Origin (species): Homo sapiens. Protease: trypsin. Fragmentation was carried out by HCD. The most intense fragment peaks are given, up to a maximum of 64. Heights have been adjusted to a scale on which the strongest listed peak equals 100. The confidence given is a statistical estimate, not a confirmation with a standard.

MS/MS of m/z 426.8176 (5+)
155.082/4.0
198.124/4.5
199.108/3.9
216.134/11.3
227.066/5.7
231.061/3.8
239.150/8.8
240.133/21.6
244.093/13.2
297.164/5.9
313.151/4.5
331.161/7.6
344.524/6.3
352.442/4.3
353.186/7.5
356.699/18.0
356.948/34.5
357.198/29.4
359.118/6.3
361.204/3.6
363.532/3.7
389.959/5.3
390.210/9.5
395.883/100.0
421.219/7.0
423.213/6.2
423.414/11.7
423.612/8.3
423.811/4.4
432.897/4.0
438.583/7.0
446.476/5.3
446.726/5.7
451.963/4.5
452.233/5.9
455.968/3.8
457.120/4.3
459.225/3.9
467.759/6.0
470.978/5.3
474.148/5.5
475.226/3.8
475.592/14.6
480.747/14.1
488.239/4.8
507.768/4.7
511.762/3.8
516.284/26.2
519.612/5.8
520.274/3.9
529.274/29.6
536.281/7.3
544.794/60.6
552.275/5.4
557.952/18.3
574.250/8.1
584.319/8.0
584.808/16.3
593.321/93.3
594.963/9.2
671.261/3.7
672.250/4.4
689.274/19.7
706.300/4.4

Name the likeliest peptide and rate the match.
SKDQDDQKPGPSERSRATK
ID confidence: firm, 99%
Competing matches: none

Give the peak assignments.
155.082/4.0 PG internal
198.124/4.5 b2-H2O
199.108/3.9 b2-NH3
216.134/11.3 b2
227.066/5.7 none
231.061/3.8 DD internal
239.150/8.8 none
240.133/21.6 none
244.093/13.2 DQ internal
297.164/5.9 none
313.151/4.5 b3-H2O
331.161/7.6 b3
344.524/6.3 y9^3
352.442/4.3 none
353.186/7.5 none
356.699/18.0 none
356.948/34.5 none
357.198/29.4 none
359.118/6.3 DQD internal
361.204/3.6 none
363.532/3.7 y10^3
389.959/5.3 none
390.210/9.5 none
395.883/100.0 y11^3
421.219/7.0 none
423.213/6.2 precursor-H2O^5
423.414/11.7 precursor-NH3^5
423.612/8.3 precursor-NH3^5 13C
423.811/4.4 precursor-NH3^5 13C2
432.897/4.0 none
438.583/7.0 y12^3
446.476/5.3 none
446.726/5.7 none
451.963/4.5 none
452.233/5.9 none
455.968/3.8 none
457.120/4.3 none
459.225/3.9 none
467.759/6.0 y8^2
470.978/5.3 none
474.148/5.5 DQDD internal
475.226/3.8 none
475.592/14.6 none
480.747/14.1 none
488.239/4.8 none
507.768/4.7 y9-NH3^2
511.762/3.8 none
516.284/26.2 y9^2
519.612/5.8 y14^3
520.274/3.9 none
529.274/29.6 none
536.281/7.3 y10-NH3^2
544.794/60.6 y10^2
552.275/5.4 none
557.952/18.3 y15^3
574.250/8.1 b5
584.319/8.0 y11-H2O^2
584.808/16.3 y11-NH3^2
593.321/93.3 y11^2
594.963/9.2 none
671.261/3.7 b6-H2O
672.250/4.4 b6-NH3
689.274/19.7 b6
706.300/4.4 none

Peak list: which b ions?
b2, b3, b5 and b6.

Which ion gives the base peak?
You are looking at y11^3 at m/z 395.883, which corresponds to the last 11 residues (PGPSERSRATK), charge 3+.